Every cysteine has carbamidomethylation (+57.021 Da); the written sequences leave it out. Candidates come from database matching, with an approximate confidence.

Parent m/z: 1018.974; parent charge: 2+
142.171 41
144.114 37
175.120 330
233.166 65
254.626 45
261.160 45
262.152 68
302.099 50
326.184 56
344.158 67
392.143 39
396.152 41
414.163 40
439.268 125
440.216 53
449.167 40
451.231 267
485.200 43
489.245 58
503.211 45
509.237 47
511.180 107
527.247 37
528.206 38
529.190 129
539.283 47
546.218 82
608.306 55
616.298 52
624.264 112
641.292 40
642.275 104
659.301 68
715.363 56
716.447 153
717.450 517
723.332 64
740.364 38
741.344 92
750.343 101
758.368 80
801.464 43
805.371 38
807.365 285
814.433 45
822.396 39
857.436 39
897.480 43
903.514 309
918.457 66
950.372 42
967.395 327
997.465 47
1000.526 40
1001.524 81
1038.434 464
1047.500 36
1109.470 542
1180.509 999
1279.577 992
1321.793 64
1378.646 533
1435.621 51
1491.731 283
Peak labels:
175.120: y(1)+ +R
451.231: y(3)+ +FE
750.343: y(6)+ +PSD
807.365: y(7)+ +G
967.395: y(8)+ +C
1038.434: y(9)+ +A
1109.470: y(10)+ +A
1180.509: y(11)+ +A
1279.577: y(12)+ +V
1378.646: y(13)+ +V
1491.731: y(14)+ +L
546.218: b(5)+
659.301: b(6)+ +L
758.368: b(7)+ +V
857.436: b(8)+ +V
950.372: y(8)-NH3+
528.206: b(5)-H2O+
529.190: b(5)-NH3+
641.292: b(6)-H2O+
642.275: b(6)-NH3+
740.364: b(7)-H2O+
741.344: b(7)-NH3+
344.158: int(DGK[+43.0058])
392.143: int(DFE)
Best match: DSDGK[+43.0058]LVVAAACGPSDFER
Conf.: fairly high
Other possibilities: none in contention
Modified residues: carbamylation on K5; Formula: C84H133N25O32S; Bonds covered: 11 of 18; Residues the ladder does not order: D1-K5, P14-D16, F17-E18

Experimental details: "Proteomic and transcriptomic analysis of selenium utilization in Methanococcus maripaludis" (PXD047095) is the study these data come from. Sample species: Methanococcus maripaludis. Sample details: strain: JJ (DSM 2067); genome: CP026606; material: cells; medium: McSe medium. The proteins had been digested by trypsin. Instrument used: Q Exactive. Fragmentation used: HCD.